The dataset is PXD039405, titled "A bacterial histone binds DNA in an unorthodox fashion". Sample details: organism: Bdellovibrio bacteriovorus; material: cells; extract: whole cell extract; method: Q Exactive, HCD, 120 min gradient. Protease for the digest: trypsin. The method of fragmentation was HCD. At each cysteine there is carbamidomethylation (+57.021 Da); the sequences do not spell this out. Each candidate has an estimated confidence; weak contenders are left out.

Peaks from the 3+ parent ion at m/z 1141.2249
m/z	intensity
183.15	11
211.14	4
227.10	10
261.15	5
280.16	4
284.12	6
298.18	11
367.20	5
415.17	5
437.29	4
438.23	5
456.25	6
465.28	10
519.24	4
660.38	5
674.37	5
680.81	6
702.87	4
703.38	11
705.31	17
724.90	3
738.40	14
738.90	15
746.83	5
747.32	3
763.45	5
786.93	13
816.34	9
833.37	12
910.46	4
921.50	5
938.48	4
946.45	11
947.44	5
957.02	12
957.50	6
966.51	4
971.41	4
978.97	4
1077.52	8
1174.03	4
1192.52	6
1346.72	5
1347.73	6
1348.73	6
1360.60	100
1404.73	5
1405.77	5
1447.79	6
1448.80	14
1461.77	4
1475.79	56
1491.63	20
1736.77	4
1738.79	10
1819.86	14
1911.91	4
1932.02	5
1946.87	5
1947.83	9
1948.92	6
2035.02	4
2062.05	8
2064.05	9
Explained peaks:
1360.60  y_13
1475.79  b_15
1491.63  y_14
705.31  y_7
738.90  b_15²⁺+i
738.40  b_15²⁺
786.93  b_16²⁺
833.37  y_8
957.02  b_20-H2O²⁺
298.18  internal PIS
183.15  internal PI-CO
946.45  y_9
227.10  b_2
816.34  y_8-NH3
2062.05  b_21
1348.73  b_13+i
680.81  y_13²⁺
1192.52  y_11
1347.73  b_13
1447.79  a_15
284.12  internal PAD
957.50  b_20-NH3²⁺
456.25  internal PISSA
1404.73  b_14
261.15  y_3
1946.87  y_19
921.50  b_19-H2O²⁺
763.45  b_7
674.37  b_13²⁺
415.17  internal MPAD
1736.77  y_17
211.14  internal PI
280.16  internal PIS-H2O
702.87  b_14²⁺
519.24  y_5
Peptide matches:
1. PELGPIRPGSETLGAPISSAMPADMLQGEEEGGK, probability 0.90
Molecular formula: C145H237N39O52S2 | Calculated monoisotopic mass: 3420.6541 Da | Mass error: -0.4 ppm | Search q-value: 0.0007 | From protein: Uncharacterized protein (B9G79_13240, A0A1Z3NAG6) | Observed mass: 3420.653 Da